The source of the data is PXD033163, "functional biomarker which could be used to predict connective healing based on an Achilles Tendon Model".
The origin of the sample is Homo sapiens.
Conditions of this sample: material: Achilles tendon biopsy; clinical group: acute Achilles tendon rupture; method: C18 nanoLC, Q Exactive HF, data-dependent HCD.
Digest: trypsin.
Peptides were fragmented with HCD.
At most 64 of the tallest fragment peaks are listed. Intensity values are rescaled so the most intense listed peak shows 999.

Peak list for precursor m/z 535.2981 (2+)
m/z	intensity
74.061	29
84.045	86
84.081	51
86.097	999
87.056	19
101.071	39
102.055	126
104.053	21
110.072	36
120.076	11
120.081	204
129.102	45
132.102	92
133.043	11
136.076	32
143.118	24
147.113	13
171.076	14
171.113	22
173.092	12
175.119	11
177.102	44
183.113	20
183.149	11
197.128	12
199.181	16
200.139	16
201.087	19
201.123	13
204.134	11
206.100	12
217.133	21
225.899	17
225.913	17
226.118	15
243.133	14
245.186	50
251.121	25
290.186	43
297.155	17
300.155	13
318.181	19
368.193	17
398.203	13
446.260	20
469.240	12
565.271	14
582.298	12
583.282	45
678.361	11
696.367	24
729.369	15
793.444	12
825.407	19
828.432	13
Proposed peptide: TPGAAANLELI
Confidence in the match: very likely
Competing matches: none
Modifications: none | Chemical formula: C47H80N12O16 | Mass error: +0.1 ppm | Explained intensity: 64% | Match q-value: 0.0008 | Protein match: Alpha-1B-glycoprotein (A1BG, P04217) | Location: 448-458 | Measured neutral mass: 1068.582 Da | Specificity: one end was not made by the enzyme | Order not shown by the fragments: T1-A5
Matched peaks: 74.061 is a1; 84.045 is Imm-E-H2O; 86.097 is Imm-L/I; 87.056 is Imm-N; 102.055 is Imm-E; 132.102 is y1; 171.113 is a2; 226.118 is int. PGA; 243.133 is int. LE; 245.186 is y2; 297.155 is int. PGAA; 368.193 is int. PGAAA; 398.203 is b5; 469.240 is b6; 565.271 is b7-H2O; 583.282 is b7; 678.361 is b8-H2O; 696.367 is b8; 825.407 is b9